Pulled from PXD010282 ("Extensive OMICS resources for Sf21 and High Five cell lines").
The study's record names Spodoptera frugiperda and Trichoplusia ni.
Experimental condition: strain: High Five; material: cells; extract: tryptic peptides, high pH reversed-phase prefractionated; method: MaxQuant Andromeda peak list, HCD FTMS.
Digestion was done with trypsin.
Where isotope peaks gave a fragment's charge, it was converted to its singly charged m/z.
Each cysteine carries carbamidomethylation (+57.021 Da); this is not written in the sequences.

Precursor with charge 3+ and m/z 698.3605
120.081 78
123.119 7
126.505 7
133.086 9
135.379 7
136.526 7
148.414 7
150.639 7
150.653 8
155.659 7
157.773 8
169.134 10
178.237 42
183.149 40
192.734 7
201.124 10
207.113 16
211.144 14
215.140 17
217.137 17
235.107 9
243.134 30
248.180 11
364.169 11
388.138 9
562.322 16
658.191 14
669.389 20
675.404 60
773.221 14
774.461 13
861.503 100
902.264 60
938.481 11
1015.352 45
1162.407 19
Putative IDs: {"IEEEEFSTGPLSVLTQSVK": "very likely, 90%"}
PTMs: none; Formula: C92H149N21O34; Calculated mass: 2092.0576 Da; Mass error: +1.0 ppm; Share of listed intensity explained: 52%; Protein match: Small nuclear ribonucleoprotein Sm D2 (LOC118270441, A0A2H1VJ16); Location: 19-37; Organism: Spodoptera frugiperda; Observed mass: 2092.060 Da; Order not fixed by the main ion series: I1-E2, E3-L11, S12-V13, T15-K19
Annotation:
120.081,imm. F
183.149,int(PL-CO)
201.124,int(LS)
207.113,int(FS-CO)
211.144,int(PL)
215.140,a2
235.107,int(FS)
243.134,b2
388.138,int(EEE)
562.322,y5
675.404,y6
861.503,y8